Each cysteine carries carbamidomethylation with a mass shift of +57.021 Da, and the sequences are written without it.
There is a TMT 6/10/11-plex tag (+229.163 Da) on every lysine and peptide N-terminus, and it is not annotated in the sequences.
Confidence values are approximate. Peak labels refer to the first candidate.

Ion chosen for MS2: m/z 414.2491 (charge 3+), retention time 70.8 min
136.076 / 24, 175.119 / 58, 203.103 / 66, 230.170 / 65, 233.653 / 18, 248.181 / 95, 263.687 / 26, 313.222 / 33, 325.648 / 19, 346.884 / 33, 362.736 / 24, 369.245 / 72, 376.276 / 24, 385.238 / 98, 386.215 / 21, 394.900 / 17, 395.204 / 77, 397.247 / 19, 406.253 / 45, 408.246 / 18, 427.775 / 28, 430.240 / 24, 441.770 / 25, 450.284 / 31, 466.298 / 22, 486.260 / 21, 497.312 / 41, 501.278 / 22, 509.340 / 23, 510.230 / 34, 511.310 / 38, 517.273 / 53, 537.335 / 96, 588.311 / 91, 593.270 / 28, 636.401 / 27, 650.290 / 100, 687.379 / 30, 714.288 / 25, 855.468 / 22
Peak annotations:
| m/z | ion |
|---|---|
| 203.103 | y2 +PS |
| 430.240 | y4 +AR |
| 517.273 | y5 +S |
| 588.311 | y6 +A |
| 687.379 | y7 +V |
| 855.468 | y9 +PA |
| 362.736 | b5²⁺ |
| 406.253 | b6²⁺ +S |
| 441.770 | b7²⁺ +A |
| 466.298 | b2-NH3 |
| 233.653 | b2-NH3²⁺ |
| 537.335 | b3-NH3 |
| 636.401 | b4-NH3 |
| 397.247 | b6-H2O²⁺ |
| 511.310 | b8-NH3²⁺ |
| 408.246 | prec-H2O³⁺ |
| 386.215 | int. ASAR |
| 230.170 | intact tag |
Likeliest peptide: RPAVASARPS
Confidence in the match: 0.99
Alternatives: none in contention
Modified residues: only the fixed ones
Intensity explained: 43%
Protein: Microtubule-associated protein 4 (MAP4, P27816)
Residues: 755-764
Organism: Homo sapiens
Measured neutral mass: 1239.725 Da
Cleavage: one end was not made by the enzyme
Residues the ladder does not order: P2-A3, P9-S10

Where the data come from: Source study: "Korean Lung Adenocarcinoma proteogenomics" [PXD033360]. organism=Homo sapiens. The sample: material: lung tissue; clinical group: never-smoker lung adenocarcinoma without EGFR or ALK alteration; extract: tryptic peptides, high-pH reversed-phase fraction, global proteome; fraction: 11. Digestion protease: trypsin. Fragmentation was carried out by HCD, with Q Exactive as the instrument.